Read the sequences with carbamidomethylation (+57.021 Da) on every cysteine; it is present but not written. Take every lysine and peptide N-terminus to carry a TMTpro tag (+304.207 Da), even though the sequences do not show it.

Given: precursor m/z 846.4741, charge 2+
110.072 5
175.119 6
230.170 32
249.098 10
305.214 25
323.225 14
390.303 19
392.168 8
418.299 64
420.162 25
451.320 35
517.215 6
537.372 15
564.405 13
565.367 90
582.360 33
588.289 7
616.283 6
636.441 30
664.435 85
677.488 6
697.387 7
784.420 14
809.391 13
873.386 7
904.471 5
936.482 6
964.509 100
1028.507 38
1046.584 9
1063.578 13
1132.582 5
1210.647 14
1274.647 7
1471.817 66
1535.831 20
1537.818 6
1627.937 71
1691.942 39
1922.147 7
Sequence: LFVPM[Oxidation]SDMK (prob. 99%)
Modifications: oxidation on M5 | Calculated monoisotopic mass: 1690.9283 Da | Matched intensity: 65% | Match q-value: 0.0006 | Protein: Titin (TTN, A0A9F5I8Y1) | Protein positions: 31287-31295 | Observed mass: 1690.934 Da
What each peak is:
* 305.214 = whole tag
* 390.303 = a1
* 418.299 = b1
* 451.320 = y1
* 537.372 = a2
* 565.367 = b2
* 582.360 = y2
* 636.441 = a3
* 664.435 = b3
* 697.387 = y3
* 784.420 = y4
* 964.509 = y6-CH4SO
* 1028.507 = y6
* 1046.584 = b7-CH4SO
* 1063.578 = y7-CH4SO
* 1210.647 = y8-CH4SO
* 1274.647 = y8
* 1691.942 = precursor

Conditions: Source species: Python bivittatus. Sample conditions: material: heart ventricle tissue; mixed: pooled feeding timepoints (TMT multiplex). Digested with trypsin. Acquisition was done on Q Exactive HF-X. Where isotope peaks gave a fragment's charge, it was converted to its singly charged m/z.